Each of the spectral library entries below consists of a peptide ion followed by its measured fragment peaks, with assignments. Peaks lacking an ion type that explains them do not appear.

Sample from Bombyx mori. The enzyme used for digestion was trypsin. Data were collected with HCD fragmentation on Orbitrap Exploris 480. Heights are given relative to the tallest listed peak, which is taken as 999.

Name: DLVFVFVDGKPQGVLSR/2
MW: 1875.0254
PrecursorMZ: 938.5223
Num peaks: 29
175.120 116 y1
201.124 381 a2
219.150 198 internal VF-CO
229.119 706 b2
247.145 260 internal VF
262.151 50 y2
328.188 999 b3
346.215 67 internal VFV
362.172 111 internal FVD
375.237 71 y3
394.214 78 internal FVF
447.262 69 a4
461.240 52 internal VFVD
475.256 519 b4
574.326 244 b5
651.864 133 y12^2
701.400 79 y13^2
721.396 97 b6
756.439 772 y7
774.934 147 y14^2
824.473 51 y15^2
884.535 69 y8
941.556 621 y9
1039.559 46 y10-NH3
1056.583 571 y10
1155.652 485 y11
1302.721 904 y12
1401.792 318 y13
1548.856 227 y14
Certainty: near certain